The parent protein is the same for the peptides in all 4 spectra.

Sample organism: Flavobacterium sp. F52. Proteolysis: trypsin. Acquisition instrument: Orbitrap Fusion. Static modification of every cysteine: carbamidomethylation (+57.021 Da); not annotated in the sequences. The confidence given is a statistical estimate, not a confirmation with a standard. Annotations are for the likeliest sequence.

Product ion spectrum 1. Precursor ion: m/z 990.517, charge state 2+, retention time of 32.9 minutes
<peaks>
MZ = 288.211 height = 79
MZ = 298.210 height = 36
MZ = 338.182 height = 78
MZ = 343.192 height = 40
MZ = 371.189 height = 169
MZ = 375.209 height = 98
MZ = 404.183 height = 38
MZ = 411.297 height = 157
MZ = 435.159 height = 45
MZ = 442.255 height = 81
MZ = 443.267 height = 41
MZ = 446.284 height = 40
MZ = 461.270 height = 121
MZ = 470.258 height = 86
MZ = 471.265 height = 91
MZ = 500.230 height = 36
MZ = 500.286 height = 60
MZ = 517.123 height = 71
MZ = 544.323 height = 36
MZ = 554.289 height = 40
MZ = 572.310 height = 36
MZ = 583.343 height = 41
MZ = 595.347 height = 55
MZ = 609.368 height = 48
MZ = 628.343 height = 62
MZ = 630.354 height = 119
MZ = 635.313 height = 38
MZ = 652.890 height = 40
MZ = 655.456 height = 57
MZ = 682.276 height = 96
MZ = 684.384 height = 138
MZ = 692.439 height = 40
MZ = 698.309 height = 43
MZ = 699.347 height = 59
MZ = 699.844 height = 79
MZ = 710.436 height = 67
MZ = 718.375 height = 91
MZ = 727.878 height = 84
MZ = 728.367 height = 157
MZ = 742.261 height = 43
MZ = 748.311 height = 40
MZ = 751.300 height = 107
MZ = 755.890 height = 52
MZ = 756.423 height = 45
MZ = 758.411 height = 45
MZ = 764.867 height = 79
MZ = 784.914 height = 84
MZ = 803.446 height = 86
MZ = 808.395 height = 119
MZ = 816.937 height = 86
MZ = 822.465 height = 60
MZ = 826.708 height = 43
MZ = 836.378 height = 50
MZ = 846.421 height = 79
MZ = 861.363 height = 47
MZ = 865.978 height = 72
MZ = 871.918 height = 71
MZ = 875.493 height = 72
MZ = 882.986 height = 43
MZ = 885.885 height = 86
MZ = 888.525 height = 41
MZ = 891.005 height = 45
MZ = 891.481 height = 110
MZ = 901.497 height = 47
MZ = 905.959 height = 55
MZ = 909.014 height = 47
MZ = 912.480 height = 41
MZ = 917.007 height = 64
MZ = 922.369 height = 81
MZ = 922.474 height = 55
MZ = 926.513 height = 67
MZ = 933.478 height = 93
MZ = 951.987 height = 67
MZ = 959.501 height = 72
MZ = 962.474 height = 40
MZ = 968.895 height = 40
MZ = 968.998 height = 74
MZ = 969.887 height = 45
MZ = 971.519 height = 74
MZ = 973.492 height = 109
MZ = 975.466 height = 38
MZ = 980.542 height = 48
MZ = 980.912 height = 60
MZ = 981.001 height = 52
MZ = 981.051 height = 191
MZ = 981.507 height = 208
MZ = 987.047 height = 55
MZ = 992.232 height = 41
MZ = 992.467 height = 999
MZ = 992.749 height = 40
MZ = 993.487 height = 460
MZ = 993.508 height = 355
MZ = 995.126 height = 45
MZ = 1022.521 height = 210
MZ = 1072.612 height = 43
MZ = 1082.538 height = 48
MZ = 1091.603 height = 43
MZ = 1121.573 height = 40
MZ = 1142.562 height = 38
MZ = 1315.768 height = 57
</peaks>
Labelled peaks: 371.189 = b4, 470.258 = b5, 583.343 = b6, 630.354 = y5, 684.384 = b7, 699.347 = y11^2, 699.844 = y11^2 13C, 755.890 = y12^2, 758.411 = y6, 803.446 = b8-H2O, 981.507 = precursor-H2O^2, 1022.521 = y8, 1121.573 = b10, 1142.562 = y9-NH3
Putative IDs:
1) GIAEVITHHYTQNIDLR (prob. 99%)

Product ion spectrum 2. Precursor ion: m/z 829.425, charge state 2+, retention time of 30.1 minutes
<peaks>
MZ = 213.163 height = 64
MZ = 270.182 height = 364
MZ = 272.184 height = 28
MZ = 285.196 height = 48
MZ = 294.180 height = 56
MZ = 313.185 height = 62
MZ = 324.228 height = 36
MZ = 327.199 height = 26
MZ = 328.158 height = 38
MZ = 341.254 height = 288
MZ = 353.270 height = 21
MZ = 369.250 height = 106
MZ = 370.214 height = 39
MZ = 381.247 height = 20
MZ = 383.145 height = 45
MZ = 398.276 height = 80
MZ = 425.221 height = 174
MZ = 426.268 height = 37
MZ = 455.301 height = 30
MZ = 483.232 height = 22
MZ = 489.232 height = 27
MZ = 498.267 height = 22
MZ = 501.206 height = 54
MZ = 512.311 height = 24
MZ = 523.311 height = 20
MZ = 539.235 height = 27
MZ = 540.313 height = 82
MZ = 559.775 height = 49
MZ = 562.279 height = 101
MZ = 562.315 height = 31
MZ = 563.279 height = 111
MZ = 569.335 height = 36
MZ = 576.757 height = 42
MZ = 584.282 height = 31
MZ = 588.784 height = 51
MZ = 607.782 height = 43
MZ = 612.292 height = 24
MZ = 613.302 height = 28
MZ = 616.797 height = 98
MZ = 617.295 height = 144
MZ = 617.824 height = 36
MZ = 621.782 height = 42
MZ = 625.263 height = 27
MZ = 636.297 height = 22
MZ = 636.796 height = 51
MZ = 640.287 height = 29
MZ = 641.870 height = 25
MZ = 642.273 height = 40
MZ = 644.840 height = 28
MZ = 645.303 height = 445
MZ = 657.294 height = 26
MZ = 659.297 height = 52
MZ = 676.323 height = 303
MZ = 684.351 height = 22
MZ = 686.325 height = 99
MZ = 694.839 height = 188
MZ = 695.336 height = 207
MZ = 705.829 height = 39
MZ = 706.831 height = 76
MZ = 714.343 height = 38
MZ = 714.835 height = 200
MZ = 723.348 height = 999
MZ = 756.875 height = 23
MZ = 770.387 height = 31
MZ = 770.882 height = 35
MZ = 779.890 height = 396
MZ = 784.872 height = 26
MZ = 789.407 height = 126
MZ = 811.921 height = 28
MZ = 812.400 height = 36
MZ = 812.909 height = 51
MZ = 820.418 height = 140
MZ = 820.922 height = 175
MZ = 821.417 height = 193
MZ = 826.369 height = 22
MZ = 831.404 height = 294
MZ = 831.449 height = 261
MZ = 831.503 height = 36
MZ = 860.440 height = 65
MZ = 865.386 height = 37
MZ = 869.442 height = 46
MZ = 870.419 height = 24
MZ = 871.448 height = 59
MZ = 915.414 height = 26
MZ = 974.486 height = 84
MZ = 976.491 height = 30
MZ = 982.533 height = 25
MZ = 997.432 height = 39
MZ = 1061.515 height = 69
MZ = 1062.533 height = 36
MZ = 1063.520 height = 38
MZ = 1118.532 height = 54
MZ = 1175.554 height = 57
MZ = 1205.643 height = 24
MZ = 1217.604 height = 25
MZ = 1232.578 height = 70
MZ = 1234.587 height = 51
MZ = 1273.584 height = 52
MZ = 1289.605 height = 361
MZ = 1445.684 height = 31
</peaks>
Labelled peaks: 213.163 = b2, 270.182 = b3, 294.180 = y2, 341.254 = a4, 369.250 = b4, 398.276 = a5, 425.221 = y3, 426.268 = b5, 540.313 = b7, 559.775 = y10^2, 562.279 = y4, 607.782 = y12-H2O^2, 616.797 = y12^2, 617.295 = y12^2 13C, 636.297 = y13-H2O^2, 636.796 = y13-NH3^2, 645.303 = y13^2, 659.297 = y5-NH3, 676.323 = y5, 686.325 = y14-NH3^2, 694.839 = y14^2, 695.336 = y14^2 13C, 714.343 = y15-H2O^2, 714.835 = y15-NH3^2, 723.348 = y15^2, 770.882 = y16-H2O^2, 779.890 = y16^2, 789.407 = y6, 820.418 = precursor-H2O^2, 820.922 = precursor-NH3^2, 821.417 = precursor-NH3^2 13C, 860.440 = y7, 869.442 = b11, 974.486 = y8, 982.533 = b12, 1061.515 = y9, 1118.532 = y10, 1175.554 = y11, 1232.578 = y12, 1289.605 = y13, 1445.684 = y15
Putative IDs:
1) VIGVGGGGSNAINHMFK (prob. 99%)

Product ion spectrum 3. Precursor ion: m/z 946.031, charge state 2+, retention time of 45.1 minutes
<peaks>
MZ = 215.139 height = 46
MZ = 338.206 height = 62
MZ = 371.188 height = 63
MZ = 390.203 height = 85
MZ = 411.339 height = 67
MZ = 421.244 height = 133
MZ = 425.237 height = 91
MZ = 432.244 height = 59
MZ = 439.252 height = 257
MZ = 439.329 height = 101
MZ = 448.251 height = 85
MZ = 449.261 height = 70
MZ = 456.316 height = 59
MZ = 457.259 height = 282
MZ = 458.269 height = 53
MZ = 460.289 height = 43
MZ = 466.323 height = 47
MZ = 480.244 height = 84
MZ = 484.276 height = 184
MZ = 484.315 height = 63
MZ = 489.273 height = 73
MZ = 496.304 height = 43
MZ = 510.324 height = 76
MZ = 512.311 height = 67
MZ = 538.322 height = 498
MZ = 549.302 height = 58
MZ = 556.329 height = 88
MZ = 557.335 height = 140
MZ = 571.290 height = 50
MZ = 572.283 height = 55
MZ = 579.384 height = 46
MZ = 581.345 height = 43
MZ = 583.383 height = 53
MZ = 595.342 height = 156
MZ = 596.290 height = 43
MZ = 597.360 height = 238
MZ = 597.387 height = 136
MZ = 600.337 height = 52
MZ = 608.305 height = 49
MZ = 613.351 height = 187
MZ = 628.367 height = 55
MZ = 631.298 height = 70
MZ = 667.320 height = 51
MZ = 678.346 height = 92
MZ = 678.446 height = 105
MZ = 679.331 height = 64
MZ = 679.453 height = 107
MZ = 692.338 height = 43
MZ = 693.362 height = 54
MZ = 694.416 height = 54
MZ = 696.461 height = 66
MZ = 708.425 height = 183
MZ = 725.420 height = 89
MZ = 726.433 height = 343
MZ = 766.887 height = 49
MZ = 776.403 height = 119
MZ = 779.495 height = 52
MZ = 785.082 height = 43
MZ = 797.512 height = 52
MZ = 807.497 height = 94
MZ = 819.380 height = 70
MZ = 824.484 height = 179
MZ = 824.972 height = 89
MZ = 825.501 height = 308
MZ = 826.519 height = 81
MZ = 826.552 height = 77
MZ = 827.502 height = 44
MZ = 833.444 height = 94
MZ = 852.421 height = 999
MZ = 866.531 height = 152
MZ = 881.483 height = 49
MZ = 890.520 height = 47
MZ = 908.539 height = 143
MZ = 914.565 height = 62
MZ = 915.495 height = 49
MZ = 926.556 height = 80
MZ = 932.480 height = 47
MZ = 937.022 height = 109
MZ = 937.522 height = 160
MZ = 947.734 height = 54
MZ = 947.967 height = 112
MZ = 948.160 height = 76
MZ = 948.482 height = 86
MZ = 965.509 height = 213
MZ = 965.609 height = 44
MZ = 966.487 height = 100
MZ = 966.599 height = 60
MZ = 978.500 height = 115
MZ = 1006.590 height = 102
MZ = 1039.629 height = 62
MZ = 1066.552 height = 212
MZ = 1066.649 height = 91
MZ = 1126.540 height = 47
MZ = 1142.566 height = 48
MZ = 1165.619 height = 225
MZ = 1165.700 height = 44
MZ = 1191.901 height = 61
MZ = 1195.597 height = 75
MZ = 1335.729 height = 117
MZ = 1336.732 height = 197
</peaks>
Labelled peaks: 215.139 = a2, 338.206 = b3-H2O, 439.252 = b4-H2O, 457.259 = b4, 480.244 = y4, 538.322 = b5-H2O, 556.329 = b5, 595.342 = b6-H2O, 608.305 = y5, 613.351 = b6, 708.425 = b7-H2O, 726.433 = b7, 797.512 = a8, 807.497 = b8-H2O, 824.972 = y15^2, 825.501 = b8, 852.421 = y7, 908.539 = b9-H2O, 926.556 = b9, 937.022 = precursor-H2O^2, 937.522 = precursor-NH3^2, 948.482 = y8-NH3, 965.509 = y8, 1039.629 = b10, 1066.552 = y9, 1165.619 = y10, 1335.729 = y12
Putative IDs:
1) EILTVGIVTIPFQFEGK (prob. 99%)

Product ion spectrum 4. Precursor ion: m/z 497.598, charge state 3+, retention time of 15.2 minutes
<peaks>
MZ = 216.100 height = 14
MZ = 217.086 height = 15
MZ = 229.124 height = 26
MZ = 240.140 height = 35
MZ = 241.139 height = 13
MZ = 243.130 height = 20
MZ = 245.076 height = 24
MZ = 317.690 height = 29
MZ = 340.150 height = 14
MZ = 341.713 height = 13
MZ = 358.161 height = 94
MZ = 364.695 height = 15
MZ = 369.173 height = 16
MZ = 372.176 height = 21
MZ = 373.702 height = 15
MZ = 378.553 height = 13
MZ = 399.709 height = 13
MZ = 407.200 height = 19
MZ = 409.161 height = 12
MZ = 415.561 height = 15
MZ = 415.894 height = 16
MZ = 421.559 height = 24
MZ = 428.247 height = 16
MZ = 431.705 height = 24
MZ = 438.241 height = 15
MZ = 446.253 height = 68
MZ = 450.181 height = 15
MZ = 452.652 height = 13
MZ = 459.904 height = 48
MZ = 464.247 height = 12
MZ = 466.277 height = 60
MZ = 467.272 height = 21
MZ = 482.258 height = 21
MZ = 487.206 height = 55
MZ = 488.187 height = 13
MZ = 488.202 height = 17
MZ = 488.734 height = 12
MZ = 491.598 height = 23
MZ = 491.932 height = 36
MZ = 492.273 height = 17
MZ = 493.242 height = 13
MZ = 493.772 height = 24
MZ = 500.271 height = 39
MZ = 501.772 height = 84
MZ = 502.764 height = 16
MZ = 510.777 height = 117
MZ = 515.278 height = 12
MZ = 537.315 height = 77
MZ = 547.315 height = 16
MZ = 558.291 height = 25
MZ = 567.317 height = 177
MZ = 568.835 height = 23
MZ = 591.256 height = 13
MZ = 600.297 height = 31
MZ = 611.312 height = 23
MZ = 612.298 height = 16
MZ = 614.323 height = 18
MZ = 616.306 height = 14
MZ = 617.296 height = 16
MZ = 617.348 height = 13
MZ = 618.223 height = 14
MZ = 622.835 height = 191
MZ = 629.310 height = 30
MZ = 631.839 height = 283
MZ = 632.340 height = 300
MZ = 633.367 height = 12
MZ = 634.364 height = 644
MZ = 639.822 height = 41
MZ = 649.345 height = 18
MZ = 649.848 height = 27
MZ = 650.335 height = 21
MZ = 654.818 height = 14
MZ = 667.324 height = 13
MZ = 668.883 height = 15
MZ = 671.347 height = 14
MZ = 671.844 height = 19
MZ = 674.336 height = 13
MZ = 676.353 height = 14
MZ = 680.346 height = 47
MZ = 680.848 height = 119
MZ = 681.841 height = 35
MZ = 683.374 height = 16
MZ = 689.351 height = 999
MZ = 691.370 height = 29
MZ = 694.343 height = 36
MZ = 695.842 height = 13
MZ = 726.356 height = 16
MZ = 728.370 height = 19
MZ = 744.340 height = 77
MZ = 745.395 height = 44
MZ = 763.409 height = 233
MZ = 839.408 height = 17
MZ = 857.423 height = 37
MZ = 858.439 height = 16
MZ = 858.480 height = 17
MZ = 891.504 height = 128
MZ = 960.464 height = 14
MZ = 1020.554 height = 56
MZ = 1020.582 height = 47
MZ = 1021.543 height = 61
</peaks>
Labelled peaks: 245.076 = internal-DE, 317.690 = y5^2, 340.150 = b3-H2O, 358.161 = b3, 364.695 = b6^2, 372.176 = internal-ELE, 421.559 = y10^3, 446.253 = y7^2, 459.904 = y11^3, 466.277 = y3, 487.206 = internal-DELE, 491.598 = precursor-H2O^3, 491.932 = precursor-H2O^3 13C, 500.271 = internal-ELEK, 501.772 = y8-H2O^2, 510.777 = y8^2, 537.315 = y4, 567.317 = y9^2, 617.348 = y5-NH3, 622.835 = y10-H2O^2, 631.839 = y10^2, 632.340 = y10^2 13C, 634.364 = y5, 650.335 = b11-NH3^2, 680.346 = y11-H2O^2, 680.848 = y11-NH3^2, 689.351 = y11^2, 745.395 = y6-H2O, 763.409 = y6, 839.408 = b7-H2O, 857.423 = b7, 891.504 = y7, 1020.554 = y8
Putative IDs:
1) IDELEKEPAYKR (prob. 99%)

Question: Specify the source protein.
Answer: Cell division protein FtsZ (ftsZ, A0A444W1P9, Flavobacterium anhuiense).

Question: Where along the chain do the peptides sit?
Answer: VIGVGGGGSNAINHMFK (24-40), EILTVGIVTIPFQFEGK (134-150), GIAEVITHHYTQNIDLR (204-220), IDELEKEPAYKR (606-617).

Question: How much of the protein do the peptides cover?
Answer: Covered residues: 63/658 (10%).